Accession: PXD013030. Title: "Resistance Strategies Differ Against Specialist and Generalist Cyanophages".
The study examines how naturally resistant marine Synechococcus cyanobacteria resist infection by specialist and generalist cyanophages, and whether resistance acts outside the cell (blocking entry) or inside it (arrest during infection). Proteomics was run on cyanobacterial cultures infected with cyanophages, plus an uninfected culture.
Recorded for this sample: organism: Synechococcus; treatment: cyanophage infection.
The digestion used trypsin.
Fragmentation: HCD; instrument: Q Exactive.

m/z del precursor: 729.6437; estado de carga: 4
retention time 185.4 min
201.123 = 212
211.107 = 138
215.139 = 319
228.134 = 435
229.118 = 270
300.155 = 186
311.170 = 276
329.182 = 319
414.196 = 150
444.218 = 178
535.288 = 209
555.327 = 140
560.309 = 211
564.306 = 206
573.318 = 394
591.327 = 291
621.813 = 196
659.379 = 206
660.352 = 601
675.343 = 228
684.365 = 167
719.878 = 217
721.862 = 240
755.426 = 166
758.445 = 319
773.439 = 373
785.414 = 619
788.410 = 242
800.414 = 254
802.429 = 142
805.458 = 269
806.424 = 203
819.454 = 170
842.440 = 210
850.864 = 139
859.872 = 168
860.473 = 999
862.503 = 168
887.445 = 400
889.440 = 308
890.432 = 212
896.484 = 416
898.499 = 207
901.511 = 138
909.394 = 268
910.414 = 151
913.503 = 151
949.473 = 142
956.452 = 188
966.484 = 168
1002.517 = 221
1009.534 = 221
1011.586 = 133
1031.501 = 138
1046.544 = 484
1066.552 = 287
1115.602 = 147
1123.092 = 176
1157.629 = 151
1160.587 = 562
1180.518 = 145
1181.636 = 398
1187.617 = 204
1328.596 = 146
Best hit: LNTIVELNSNTINK[+58.0055]YELITETGHLK
Estimated probability: 0.35
Alternatives: something unlisted - 0.65
Precursor neutral mass: 2914.546 Da
Explained peaks: y7 (785.414) | b2 (228.134) | b11-H2O (1181.636) | b3 (329.182) | b3-H2O (311.170) | b17^2 (1009.534) | y13^3 (535.288) | y8 (898.499) | y6 (684.365) | y13^2 (802.429) | y5 (555.327) | b2-NH3 (211.107) | y9 (1011.586)